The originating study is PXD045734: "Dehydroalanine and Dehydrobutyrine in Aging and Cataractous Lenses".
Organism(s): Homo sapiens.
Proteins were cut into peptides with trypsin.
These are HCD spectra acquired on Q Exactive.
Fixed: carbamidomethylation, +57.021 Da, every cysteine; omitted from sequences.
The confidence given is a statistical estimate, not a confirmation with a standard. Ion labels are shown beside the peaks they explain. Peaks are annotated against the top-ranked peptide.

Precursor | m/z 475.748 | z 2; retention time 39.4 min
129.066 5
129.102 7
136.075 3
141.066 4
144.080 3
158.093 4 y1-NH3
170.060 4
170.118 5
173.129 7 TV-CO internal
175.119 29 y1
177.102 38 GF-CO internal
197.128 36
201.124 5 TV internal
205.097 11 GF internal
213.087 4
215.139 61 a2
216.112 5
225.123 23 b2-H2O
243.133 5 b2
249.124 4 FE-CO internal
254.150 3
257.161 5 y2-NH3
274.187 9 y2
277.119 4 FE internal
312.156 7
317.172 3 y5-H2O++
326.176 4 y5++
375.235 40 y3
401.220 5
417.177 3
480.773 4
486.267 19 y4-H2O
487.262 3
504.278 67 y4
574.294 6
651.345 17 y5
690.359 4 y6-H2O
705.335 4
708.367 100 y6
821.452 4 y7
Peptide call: ELGFETVR, probability 99%
Modified residues: none
Molecular formula: C42H67N11O14
Theoretical neutral mass: 949.4869 Da
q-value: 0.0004
From protein: Beta-crystallin A4 (CRYBA4, P53673)
Position in protein: 38-45
Taxon: Homo sapiens
Neutral mass: 949.481 Da
Cleavage: one end was not made by the enzyme
Order not shown by the fragments: none